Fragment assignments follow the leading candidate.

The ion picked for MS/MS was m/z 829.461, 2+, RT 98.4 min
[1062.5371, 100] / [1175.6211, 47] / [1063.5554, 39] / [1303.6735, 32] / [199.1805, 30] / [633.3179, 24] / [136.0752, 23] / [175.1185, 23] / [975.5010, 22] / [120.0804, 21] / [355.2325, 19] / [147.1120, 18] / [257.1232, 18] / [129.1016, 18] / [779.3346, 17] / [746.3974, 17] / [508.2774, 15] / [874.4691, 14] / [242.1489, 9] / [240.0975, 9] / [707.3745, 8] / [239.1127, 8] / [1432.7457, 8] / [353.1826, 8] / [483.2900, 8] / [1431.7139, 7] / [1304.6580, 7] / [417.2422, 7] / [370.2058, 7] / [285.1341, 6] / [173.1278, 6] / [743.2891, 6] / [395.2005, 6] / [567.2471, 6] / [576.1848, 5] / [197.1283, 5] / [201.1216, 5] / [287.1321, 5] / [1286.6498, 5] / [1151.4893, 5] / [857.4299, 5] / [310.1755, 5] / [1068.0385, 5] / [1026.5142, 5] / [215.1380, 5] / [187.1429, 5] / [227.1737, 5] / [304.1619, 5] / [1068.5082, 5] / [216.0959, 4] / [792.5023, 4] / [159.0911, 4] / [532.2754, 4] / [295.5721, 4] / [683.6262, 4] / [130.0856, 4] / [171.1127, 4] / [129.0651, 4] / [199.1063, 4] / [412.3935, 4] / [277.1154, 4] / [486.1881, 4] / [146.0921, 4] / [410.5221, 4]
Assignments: 173.13 = internal-LS-CO, 175.12 = y1, 187.14 = internal-IT-CO, 197.13 = internal-IT-H2O, 199.18 = a2, 201.12 = internal-LS, 215.14 = internal-IT, 227.17 = b2, 242.15 = internal-IQ, 257.12 = internal-QQ, 287.13 = y2-NH3, 304.16 = y2, 355.23 = b3, 370.21 = internal-IQQ, 417.24 = y3, 483.29 = b4, 532.28 = y4, 633.32 = y5, 707.37 = y12-H2O++, 746.40 = y6, 857.43 = y7-NH3, 874.47 = y7, 975.50 = y8, 1062.54 = y9, 1175.62 = y10, 1286.65 = y11-NH3, 1303.67 = y11
Rank 1: LIQQLSTQITDLER
Confidence in the match: very high
Formula: C71H124N20O25
Monoisotopic mass: 1656.9046 Da
Matched intensity: 59%
Backbone bonds with an ion: 12 of 13
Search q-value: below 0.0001
Protein match: RUN domain-containing protein 1 (MEDL_37790, A0A8S3SYB6)
Residues: 237-250
Species: Mytilus edulis

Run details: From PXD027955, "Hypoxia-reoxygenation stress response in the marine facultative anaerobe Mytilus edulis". This sample is of Mytilus edulis origin. The sample: material: digestive gland mitochondria; extract: phosphoprotein enrichment; treatment: normoxic control. The digest was prepared with trypsin. Mass spectrometer used: Q Exactive.